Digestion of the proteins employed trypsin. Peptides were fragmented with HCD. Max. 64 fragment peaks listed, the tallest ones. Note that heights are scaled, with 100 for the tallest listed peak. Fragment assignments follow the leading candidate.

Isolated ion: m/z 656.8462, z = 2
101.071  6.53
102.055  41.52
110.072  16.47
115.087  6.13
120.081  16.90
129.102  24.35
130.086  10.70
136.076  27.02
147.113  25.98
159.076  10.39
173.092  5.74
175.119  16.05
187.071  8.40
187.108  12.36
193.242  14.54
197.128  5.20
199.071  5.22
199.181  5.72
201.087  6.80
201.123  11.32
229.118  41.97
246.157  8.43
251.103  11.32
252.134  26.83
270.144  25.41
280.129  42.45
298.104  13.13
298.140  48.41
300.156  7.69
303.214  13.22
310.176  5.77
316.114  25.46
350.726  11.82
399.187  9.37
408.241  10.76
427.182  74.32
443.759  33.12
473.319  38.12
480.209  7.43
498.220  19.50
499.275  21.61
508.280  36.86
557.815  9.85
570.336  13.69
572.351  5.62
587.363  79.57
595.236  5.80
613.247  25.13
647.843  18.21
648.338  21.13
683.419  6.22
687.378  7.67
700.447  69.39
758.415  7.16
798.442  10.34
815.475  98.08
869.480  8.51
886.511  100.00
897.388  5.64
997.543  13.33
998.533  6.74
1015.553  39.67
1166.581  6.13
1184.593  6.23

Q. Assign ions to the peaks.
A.
147.11,y1 +K
303.21,y2 +R
473.32,y4 +GL
587.36,y5 +N
700.45,y6 +I
350.73,y6 2+
815.48,y7 +D
408.24,y7 2+
886.51,y8 +A
443.76,y8 2+
1015.55,y9 +E
508.28,y9 2+
557.82,y10 2+ +V
199.07,b2 +[-17.0265]-QS
298.14,b3 +V
427.18,b4 +E
498.22,b5 +A
613.25,b6 +D
897.39,b9 +ING
1166.58,b11 +LR
129.10,y1-H2O
130.09,y1-NH3
570.34,y5-NH3
683.42,y6-NH3
798.44,y7-NH3
869.48,y8-NH3
997.54,y9-H2O
998.53,y9-NH3
499.28,y9-H2O 2+
280.13,b3-H2O
480.21,b5-H2O
595.24,b6-H2O
270.14,a3
399.19,a4
647.84,p-H2O 2+
648.34,p-NH3 2+
159.08,AD-CO internal
173.09,EA-CO internal
187.07,AD internal
187.11,SV internal
201.09,EA internal
201.12,VE-CO internal
229.12,VE internal
298.10,EAD-H2O internal
300.16,VEA internal
316.11,EAD internal
101.07,immonium Q
102.06,immonium E

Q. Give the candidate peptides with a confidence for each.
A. [-17.0265]-QSVEADINGLRK (99%)

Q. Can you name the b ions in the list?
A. b2, b3, b4, b5, b6, b9 and b11.